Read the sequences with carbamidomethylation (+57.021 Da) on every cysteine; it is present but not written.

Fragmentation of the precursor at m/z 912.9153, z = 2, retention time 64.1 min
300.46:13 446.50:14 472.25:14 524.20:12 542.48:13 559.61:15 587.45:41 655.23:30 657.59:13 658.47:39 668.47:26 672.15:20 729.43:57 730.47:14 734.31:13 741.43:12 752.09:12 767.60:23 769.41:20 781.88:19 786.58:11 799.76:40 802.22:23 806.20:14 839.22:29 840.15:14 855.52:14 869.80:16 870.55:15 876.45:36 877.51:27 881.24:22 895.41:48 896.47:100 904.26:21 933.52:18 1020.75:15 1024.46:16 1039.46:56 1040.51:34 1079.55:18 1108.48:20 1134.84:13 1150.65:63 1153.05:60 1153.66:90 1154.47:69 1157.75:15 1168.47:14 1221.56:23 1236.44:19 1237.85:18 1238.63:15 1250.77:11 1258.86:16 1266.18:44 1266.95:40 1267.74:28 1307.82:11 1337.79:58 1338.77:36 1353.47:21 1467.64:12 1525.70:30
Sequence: LNMEAINYM(ox)AADGDFK(+6) [0.99]
Modified residues: oxidation on M9 and a heavy SILAC label on K16; Elemental formula: C72[13C]6H119N19O27S2; Theoretical neutral mass: 1823.8166 Da; Error: -0.3 ppm; Share of listed intensity explained: 44%; Cleavages seen: 10 of 15; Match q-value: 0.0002
Interpreted peaks: 300.46 = y2 | 472.25 = y4 | 542.48 = b5-17 | 587.45 = y5 | 658.47 = y6 | 729.43 = y7 | 730.47 = y7 iso1 | 769.41 = b7-17 | 786.58 = b7 | 799.76 = y14^2+ | 876.45 = y8 | 904.26 = precursor-18^2+ | 1039.46 = y9 | 1040.51 = y9 iso1 | 1079.55 = b9-17 | 1153.66 = y10 | 1154.47 = y10 iso1 | 1221.56 = b11-17 | 1337.79 = y12 | 1338.77 = y12 iso1 | 1353.47 = b12 | 1525.70 = b14

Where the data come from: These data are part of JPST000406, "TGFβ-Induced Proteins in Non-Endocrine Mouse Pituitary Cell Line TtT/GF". Sample: Mus musculus. The sample: strain: TtT/GF; material: cultured cells; silac mix: vehicle (light) and SB431542 TGFβ receptor I inhibitor (heavy); fraction: fraction 2. Protease: trypsin. The spectra were recorded on LTQ Orbitrap. Expect fragment mass errors of up to 0.5 m/z.